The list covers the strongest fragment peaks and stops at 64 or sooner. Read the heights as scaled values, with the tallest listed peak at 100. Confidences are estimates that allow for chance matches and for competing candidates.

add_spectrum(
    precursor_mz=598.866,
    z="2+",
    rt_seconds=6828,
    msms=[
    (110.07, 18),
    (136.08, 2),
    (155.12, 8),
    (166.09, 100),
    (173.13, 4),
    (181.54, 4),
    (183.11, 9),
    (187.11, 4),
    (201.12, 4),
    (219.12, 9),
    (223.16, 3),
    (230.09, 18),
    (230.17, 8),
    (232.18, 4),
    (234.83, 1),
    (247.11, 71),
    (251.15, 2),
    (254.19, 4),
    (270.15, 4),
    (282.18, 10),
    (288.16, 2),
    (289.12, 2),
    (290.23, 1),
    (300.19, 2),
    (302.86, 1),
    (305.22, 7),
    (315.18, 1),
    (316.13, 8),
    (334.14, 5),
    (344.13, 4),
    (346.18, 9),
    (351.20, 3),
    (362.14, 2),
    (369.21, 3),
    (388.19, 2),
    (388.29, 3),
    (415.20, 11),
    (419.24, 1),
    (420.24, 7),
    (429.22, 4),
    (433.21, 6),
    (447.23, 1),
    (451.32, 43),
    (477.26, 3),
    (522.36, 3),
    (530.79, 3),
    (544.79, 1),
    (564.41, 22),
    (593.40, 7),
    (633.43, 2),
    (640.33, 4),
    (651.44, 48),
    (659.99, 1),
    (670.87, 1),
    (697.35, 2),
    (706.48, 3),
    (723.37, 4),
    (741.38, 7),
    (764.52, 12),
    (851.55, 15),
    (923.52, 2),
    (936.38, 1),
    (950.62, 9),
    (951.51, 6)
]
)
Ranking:
  VM(ox)VSISLK(tmtpro)	99%
Modifications: oxidation on M2 and a TMTpro tag on K8
Molecular formula: C47[13C]7H98N10[15N]2O15S
Share of listed intensity explained: 56%
Ion assignments:
- 451.32: y1
- 564.41: y2
- 651.44: y3
- 764.52: y4
- 851.55: y5
- 950.62: y6
- 247.11: b2
- 346.18: b3
- 433.21: b4
- 633.43: y3-H2O
- 183.11: b2-CH4SO
- 282.18: b3-CH4SO
- 369.21: b4-CH4SO
- 415.20: b4-H2O
- 219.12: a2
- 173.13: internal SI-CO
- 187.11: internal VS
- 201.12: internal SI
- 270.15: internal SIS-H2O
- 288.16: internal SIS
- 300.19: internal VSI
- 316.13: internal M(ox)VS-H2O
- 334.14: internal M(ox)VS
- 447.23: internal M(ox)VSI
- 305.22: whole tag

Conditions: Sample organism: Mus musculus. The study asks whether chronic fluoxetine treatment in young adulthood changes the synaptic proteome of the cerebral cortex in the Ts65Dn Down syndrome mouse model compared with euploid littermates. Male trisomic and euploid mice received fluoxetine or water from 28 to 88 days of age (4 per group), and synaptic fractions were compared by multiplexed quantitative proteomics. Cortex synaptic (Triton-insoluble) fraction; urea/thiourea extraction, barocycler trypsin digestion, TMTpro 16plex labelling, high-pH reversed-phase fractionation with concatenation; nanoLC C18 on Orbitrap Eclipse with FAIMS (CV -45/-60/-75), HCD MS2. The sample: strain: Ts65Dn x B6C3F1 offspring; material: cerebral cortex synaptic fraction; extract: Triton-insoluble synaptic fraction. Enzymatic digestion was performed using trypsin.